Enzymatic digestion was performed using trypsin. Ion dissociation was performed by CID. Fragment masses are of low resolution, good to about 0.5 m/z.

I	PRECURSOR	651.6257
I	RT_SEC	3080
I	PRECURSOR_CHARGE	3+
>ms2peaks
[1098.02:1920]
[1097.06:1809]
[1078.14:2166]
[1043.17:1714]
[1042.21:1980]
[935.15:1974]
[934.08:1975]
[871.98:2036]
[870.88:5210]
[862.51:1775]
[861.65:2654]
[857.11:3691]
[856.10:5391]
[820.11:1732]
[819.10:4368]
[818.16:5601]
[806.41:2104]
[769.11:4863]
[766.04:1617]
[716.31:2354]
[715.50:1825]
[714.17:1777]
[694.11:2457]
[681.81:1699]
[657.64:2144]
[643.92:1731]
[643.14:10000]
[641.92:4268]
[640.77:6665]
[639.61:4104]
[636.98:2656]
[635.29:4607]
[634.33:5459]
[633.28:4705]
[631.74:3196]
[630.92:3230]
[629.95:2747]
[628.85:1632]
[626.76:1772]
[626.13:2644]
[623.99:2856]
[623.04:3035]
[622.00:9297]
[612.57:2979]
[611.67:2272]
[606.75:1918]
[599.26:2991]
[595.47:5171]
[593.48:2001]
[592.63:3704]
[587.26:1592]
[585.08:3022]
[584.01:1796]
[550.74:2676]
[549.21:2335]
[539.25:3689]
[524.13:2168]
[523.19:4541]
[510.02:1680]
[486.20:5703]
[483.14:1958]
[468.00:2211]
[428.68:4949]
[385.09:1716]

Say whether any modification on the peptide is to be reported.
Yes, this peptide carries oxidation on M13.

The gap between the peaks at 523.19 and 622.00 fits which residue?
A gap of 98.81 fits valine (V), residue mass 99.07.

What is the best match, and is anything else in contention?
#1 LVEDQYEGYSFVM[+15.9949]NDK [0.99]

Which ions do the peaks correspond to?
385.09 = y6 2+ | 428.68 = y7 2+ | 510.02 = y8 2+ | 523.19 = y4 | 549.21 = b9 2+ | 585.08 = b5 | 592.63 = b10 2+ | 622.00 = y5 | 623.04 = y5 M+1 | 769.11 = y6 | 806.41 = y13 2+ | 856.10 = y7 | 857.11 = y7 M+1 | 870.88 = y14 2+ | 934.08 = b8

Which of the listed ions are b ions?
b5, b8, b9 and b10.